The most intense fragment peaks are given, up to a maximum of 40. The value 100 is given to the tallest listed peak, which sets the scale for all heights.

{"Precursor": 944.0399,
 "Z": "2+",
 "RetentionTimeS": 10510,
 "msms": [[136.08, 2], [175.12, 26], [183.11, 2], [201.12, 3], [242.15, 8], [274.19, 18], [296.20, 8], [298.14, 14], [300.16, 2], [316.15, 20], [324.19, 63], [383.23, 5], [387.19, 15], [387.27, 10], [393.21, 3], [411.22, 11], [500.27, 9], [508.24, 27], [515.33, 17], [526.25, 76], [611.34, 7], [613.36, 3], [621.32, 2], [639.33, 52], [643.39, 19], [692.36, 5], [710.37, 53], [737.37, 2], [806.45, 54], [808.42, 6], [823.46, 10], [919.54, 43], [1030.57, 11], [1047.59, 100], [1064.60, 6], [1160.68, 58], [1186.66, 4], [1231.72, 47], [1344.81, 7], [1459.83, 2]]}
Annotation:
175.12 → y1 +R
274.19 → y2 +V
387.27 → y3 +L
515.33 → y4 +Q
643.39 → y5 +Q
806.45 → y6 +Y
919.54 → y7 +I
1047.59 → y8 +Q
1160.68 → y9 +I
1231.72 → y10 +A
1344.81 → y11 +L
1459.83 → y12 +D
1030.57 → y8-NH3
324.19 → b3-NH3
411.22 → b4-NH3
526.25 → b5-NH3
639.33 → b6-NH3
710.37 → b7-NH3
823.46 → b8-NH3
1064.60 → b10-NH3
183.11 → int. LS-H2O
201.12 → int. LS
242.15 → int. IQ
298.14 → int. LSD-H2O
300.16 → int. DLA
316.15 → int. LSD
387.19 → int. SDLA
136.08 → immonium Y
Interpretation: QVLSDLAIQIYQQLVR - confident, 99%
Modifications: none; Error: +1.4 ppm; Matched intensity: 90%; Bonds covered: 12 of 15; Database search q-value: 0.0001; Protein: Unconventional myosin-Va (Myo5a, Q99104); Residues: 1598-1613; Organism: Mus musculus; Stretches of unproven order: Q1-S4

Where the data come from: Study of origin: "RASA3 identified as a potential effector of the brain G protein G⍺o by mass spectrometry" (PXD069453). Taxonomy: Mus musculus. Recorded for this sample: material: whole brain lysate immunoprecipitate; treatment: anti-Gαo IP, GDP; dose: 100 µM nucleotide; extract: gel plug in-gel tryptic digest. Proteins were subjected to digestion with trypsin. Mass spectrometer used: Q Exactive Plus.